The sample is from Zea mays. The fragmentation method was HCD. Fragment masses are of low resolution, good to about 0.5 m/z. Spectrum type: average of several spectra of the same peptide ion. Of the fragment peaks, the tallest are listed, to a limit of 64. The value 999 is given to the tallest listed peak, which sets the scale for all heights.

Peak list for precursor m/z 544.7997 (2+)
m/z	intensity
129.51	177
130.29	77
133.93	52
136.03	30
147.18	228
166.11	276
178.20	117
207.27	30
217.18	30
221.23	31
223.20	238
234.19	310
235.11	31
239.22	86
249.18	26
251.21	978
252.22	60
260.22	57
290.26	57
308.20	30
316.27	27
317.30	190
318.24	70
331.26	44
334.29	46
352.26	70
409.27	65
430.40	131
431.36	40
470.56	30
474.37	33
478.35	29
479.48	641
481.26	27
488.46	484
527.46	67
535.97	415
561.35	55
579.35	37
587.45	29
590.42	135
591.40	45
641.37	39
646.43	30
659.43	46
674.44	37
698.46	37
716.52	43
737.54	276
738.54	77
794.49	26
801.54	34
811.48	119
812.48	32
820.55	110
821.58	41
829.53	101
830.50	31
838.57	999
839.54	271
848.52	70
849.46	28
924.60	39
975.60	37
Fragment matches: 147.18: y_1 +K, 260.22: y_2 +L, 317.30: y_3 +G, 430.40: y_4 +I, 590.42: y_5 +C(cam), 737.54: y_6 +F, 838.57: y_7 +T, 975.60: y_8 +H, 488.46: y_8++, 251.21: b_2 +LH, 352.26: b_3 +T, 659.43: b_5 +FC(cam), 829.53: b_7 +IG, 820.55: y_7-H2O, 479.48: y_8-H2O++, 334.29: b_3-H2O, 481.26: b_4-H2O, 641.37: b_5-H2O, 811.48: b_7-H2O, 924.60: b_8-H2O, 223.20: a_2, 535.97: prec-H2O++, 431.36: y_4 isotope, 591.40: y_5 isotope, 738.54: y_6 isotope, 812.48: b_7-H2O isotope, 830.50: b_7 isotope, 839.54: y_7 isotope
Match: LHTFC(cam)IGLK (firm, 99%)
Modified residues: carbamidomethylation on C5
Elemental formula: C50H81N13O12S
Share of listed intensity explained: 72%
Bonds covered: 8 of 8
Source protein: Asparagine synthetase [glutamine-hydrolyzing] (ASN1, P49094)
Residues: 262-270
Organism: Zea mays
Stretches of unproven order: none